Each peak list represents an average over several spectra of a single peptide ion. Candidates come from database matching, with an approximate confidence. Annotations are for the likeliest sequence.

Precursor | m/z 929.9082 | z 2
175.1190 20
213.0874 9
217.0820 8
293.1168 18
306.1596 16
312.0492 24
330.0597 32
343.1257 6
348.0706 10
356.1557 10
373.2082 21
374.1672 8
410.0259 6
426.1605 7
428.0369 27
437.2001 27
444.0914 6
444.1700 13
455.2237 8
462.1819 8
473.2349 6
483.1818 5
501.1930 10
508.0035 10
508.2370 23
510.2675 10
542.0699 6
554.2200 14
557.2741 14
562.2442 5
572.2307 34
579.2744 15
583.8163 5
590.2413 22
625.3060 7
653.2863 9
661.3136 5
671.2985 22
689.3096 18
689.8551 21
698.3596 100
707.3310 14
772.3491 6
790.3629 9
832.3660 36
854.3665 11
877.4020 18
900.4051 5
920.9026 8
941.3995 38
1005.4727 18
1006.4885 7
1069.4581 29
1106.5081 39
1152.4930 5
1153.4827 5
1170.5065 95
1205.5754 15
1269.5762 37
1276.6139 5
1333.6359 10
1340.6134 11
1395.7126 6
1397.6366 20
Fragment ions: 175.1190 y1 +R; 306.1596 y2 +M; 437.2001 y3 +M; 508.2370 y4 +A; 579.2744 y5 +A; 707.3310 y6 +Q; 854.3665 y7 +M(+15.99); 941.3995 y8 +S; 1069.4581 y9 +Q; 1170.5065 y10 +T; 1269.5762 y11 +V; 1340.6134 y12 +A; 1397.6366 y13 +G; 217.0820 b2 +TD; 462.1819 b5 +SGT; 590.2413 b7 +GA; 689.3096 b8 +V; 790.3629 b9 +T; 1152.4930 b12 +QSM(+15.99); 562.2442 y5-NH3; 877.4020 y8-CH4SO; 1005.4727 y9-CH4SO; 1106.5081 y10-CH4SO; 1153.4827 y10-NH3; 1205.5754 y11-CH4SO; 1276.6139 y12-CH4SO; 1333.6359 y13-CH4SO; 343.1257 b4-H2O; 444.1700 b5-H2O; 501.1930 b6-H2O; 572.2307 b7-H2O; 671.2985 b8-H2O; 772.3491 b9-H2O; 900.4051 b10-H2O; 661.3136 a8; 920.9026 precursor-H2O++; 1006.4885 y9-CH4SO isotope
Possible sequences:
- TDSGTGAVTQSM(+15.99)QAAMMR (prob. 99%)
Modifications: oxidation on M12
Chemical formula: C71H123N23O29S3
Intensity explained: 60%
Bond coverage: 14 of 17
From protein: Tryptophanase (tnaA, P0A853)
Protein positions: 52-69
Order not shown by the fragments: T1-D2, S3-T5

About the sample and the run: The sample analysed here came from Escherichia coli. Peptides were fragmented with HCD.